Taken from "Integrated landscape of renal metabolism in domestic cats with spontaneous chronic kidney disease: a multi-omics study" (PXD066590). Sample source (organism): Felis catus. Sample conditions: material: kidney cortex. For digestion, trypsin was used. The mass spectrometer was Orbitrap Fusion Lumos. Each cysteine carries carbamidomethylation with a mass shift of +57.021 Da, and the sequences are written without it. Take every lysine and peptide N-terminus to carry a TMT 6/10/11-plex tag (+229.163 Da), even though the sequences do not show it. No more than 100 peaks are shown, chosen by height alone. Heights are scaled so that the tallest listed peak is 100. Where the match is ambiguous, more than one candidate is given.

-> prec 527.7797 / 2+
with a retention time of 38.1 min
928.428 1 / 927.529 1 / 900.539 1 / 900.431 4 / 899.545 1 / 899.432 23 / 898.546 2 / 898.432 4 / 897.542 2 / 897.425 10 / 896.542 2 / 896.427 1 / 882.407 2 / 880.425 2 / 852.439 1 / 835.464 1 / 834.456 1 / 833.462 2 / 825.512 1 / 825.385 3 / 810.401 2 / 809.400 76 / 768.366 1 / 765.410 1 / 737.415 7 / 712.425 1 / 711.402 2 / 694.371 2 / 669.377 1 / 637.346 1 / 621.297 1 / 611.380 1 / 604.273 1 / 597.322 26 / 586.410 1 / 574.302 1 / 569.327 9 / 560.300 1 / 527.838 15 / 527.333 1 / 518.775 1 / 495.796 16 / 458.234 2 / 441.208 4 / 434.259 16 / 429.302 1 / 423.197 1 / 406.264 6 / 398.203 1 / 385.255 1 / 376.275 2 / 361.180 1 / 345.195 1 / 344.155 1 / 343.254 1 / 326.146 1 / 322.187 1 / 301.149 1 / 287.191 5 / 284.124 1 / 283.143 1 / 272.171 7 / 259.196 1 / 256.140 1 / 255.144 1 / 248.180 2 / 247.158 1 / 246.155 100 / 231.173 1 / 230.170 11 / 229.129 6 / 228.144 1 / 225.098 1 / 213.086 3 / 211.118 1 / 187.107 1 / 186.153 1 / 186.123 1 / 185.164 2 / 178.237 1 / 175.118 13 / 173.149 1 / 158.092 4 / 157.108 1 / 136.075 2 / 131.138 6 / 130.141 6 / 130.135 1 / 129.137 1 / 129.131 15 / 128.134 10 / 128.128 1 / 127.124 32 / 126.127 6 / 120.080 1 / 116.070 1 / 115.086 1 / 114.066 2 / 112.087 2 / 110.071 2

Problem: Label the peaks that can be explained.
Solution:
m/z 246.16: y2
m/z 809.40: b5
m/z 127.12: reporter ion
m/z 597.32: b3
m/z 434.26: b2
m/z 129.13: reporter ion
m/z 175.12: y1
m/z 230.17: tag ion
m/z 128.13: reporter ion
m/z 569.33: a3
m/z 131.14: reporter ion
m/z 126.13: reporter ion
m/z 406.26: a2
m/z 130.14: reporter ion
m/z 229.13: y2-NH3
m/z 287.19: b1
m/z 158.09: y1-NH3
m/z 441.21: y4-NH3
m/z 213.09: int. PD
m/z 458.23: y4
m/z 112.09: R-NH3 immonium
m/z 810.40: b5 isotope
m/z 136.08: Y immonium
m/z 694.37: b4
m/z 284.12: int. PDA
m/z 621.30: y5
m/z 768.37: y6
m/z 120.08: F immonium
m/z 157.11: y1-H2O
m/z 259.20: a1
m/z 129.14: reporter ion
m/z 247.16: y2 isotope
m/z 128.13: reporter ion
m/z 228.14: y2-H2O
m/z 604.27: y5-NH3
m/z 344.16: y3-NH3
m/z 231.17: tag ion isotope
m/z 518.78: precursor-H2O 2+
m/z 361.18: y3
m/z 130.14: reporter ion

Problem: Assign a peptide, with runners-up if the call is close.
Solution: GFYPDAR 0.99

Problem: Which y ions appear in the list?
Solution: y1, y2, y3, y4, y5 and y6.

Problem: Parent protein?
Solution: Parvalbumin alpha (PVALB, P80079), residues 70 to 76.

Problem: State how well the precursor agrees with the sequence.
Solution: Compared with the calculated m/z (527.7796), the error amounts to +0.2 ppm.

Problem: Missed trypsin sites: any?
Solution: There are none.